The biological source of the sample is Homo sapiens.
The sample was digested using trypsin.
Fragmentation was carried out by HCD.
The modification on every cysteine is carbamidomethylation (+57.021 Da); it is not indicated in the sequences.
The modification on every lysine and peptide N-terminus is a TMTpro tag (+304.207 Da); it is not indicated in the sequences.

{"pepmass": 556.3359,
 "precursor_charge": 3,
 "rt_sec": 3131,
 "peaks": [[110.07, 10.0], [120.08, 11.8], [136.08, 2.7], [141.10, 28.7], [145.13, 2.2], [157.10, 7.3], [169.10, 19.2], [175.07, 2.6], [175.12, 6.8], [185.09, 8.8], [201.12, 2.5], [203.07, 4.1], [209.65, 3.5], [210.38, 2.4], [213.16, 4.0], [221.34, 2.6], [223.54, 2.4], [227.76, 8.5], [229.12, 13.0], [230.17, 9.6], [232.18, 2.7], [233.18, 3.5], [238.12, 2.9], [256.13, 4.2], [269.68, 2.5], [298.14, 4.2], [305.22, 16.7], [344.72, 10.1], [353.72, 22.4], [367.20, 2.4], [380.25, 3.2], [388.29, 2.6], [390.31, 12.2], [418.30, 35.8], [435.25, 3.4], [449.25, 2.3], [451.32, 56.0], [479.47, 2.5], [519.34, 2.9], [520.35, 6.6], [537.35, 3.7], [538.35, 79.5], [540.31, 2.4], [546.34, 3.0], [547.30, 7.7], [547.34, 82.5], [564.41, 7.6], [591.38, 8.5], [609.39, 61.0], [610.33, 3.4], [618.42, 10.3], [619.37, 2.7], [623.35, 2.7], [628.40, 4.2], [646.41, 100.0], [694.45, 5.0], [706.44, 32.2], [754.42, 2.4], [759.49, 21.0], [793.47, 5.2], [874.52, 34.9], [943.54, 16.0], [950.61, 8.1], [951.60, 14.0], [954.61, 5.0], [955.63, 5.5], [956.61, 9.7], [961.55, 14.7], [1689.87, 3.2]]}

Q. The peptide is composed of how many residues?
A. Residue count: 10.

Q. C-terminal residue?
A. Lysine (K).

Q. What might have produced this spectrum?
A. IEVLDSPASK 0.99

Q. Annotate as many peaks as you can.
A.
  141.10 internal PA-CO
  157.10 internal SP-CO
  169.10 internal PA
  175.07 internal DS-CO
  185.09 internal SP
  201.12 internal EV-CO
  203.07 internal DS
  213.16 internal VL
  229.12 internal EV
  238.12 internal SPA-H2O
  256.13 internal SPA
  269.68 y2 2+
  305.22 tag ion
  344.72 y4-H2O 2+
  353.72 y4 2+
  390.31 a1
  418.30 b1
  451.32 y1
  519.34 a2
  520.35 y2-H2O
  538.35 y2
  547.34 b2
  591.38 y3-H2O
  609.39 y3
  618.42 a3
  628.40 b3-H2O
  646.41 b3
  706.44 y4
  759.49 b4
  793.47 y5
  874.52 b5
  943.54 b6-H2O
  961.55 b6

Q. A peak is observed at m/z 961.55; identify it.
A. m/z 961.55 is b6: the first 6 residues (IEVLDS), charge 1+.